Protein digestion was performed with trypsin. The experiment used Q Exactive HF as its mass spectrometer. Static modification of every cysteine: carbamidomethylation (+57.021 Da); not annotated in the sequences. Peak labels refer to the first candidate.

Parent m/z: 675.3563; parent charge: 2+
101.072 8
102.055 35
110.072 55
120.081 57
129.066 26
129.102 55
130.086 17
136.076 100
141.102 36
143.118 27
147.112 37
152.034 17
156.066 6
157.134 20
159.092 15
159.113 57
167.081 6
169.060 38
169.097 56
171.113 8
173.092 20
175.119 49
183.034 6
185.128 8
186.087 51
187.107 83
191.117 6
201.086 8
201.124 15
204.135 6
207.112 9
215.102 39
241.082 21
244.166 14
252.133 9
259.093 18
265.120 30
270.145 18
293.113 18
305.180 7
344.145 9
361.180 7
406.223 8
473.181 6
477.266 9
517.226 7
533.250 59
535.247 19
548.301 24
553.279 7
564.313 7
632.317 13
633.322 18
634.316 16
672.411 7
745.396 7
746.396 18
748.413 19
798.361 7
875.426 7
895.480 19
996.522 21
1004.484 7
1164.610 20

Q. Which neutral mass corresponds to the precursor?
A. 1348.698 Da, where the mass equals 2 times (m/z − 1.00728).

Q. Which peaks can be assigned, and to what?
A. y2-NH3+ (187.107), F immonium (120.081), y1-H2O+ (129.102), b2+ (186.087), b2-NH3+ (169.060), y1+ (147.112), y6+ (548.301), y10+ (996.522), y12+ (1164.610), y9+ (895.480), y8+ (748.413), internal-PAT (270.145), y1-NH3+ (130.086), y5+ (477.266), internal-PAT-H2O (252.133), y4+ (406.223), Q immonium (101.072), y3+ (305.180), y2+ (204.135)

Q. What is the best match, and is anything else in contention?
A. GQPATFSIAATTGK
Chance of being right: 99%
Probably mixed in: DVEEEIVPTCR/2 at m/z 673.82, with y1+ (175.119), b2+ (215.102), b3+ (344.145), b4+ (473.181), y4+ (533.250), y5+ (632.317), y6+ (745.396)